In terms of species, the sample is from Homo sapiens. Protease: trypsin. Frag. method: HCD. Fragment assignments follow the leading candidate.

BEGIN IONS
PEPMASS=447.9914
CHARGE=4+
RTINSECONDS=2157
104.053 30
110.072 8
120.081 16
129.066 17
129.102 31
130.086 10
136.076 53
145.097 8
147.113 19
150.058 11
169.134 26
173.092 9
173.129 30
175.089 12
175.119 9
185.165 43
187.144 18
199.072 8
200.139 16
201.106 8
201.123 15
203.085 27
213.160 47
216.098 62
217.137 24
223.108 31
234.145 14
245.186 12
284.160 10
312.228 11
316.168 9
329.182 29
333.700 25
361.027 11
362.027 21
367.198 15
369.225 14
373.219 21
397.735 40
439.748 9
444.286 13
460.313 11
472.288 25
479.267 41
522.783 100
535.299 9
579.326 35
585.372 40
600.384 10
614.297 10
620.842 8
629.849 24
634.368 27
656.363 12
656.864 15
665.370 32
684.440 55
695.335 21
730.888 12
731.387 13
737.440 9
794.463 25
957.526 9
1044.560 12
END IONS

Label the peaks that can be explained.
y1+ = 147.113, y2+ = 234.145, y4+ = 444.286, y5+ = 600.384, y6+ = 737.440, y6++ = 369.225, y7+ = 794.463, y7++ = 397.735, y8+ = 957.526, y8++ = 479.267, y9+ = 1044.560, y9++ = 522.783, y10++ = 579.326, y11++ = 629.849, y12++ = 665.370, y13++ = 730.888, b2+ = 216.098, b3+ = 329.182, y1-H2O+ = 129.102, y1-NH3+ = 130.086, y11-H2O++ = 620.842, y12-H2O++ = 656.363, b2-NH3+ = 199.072, b6-H2O+ = 614.297, internal AT-CO = 145.097, internal AT = 173.092, internal LS-CO = 173.129, internal MA-CO = 175.089, internal LS = 201.123, internal MA = 203.085, internal LMA = 316.168, Imm-M = 104.053, Imm-H = 110.072, Imm-Y = 136.076, y12-H2O++ isotope = 656.864, y13++ isotope = 731.387

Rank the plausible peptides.
TNLMATLSYGHRPLSK
Confidence: 0.99
Other possibilities: none in contention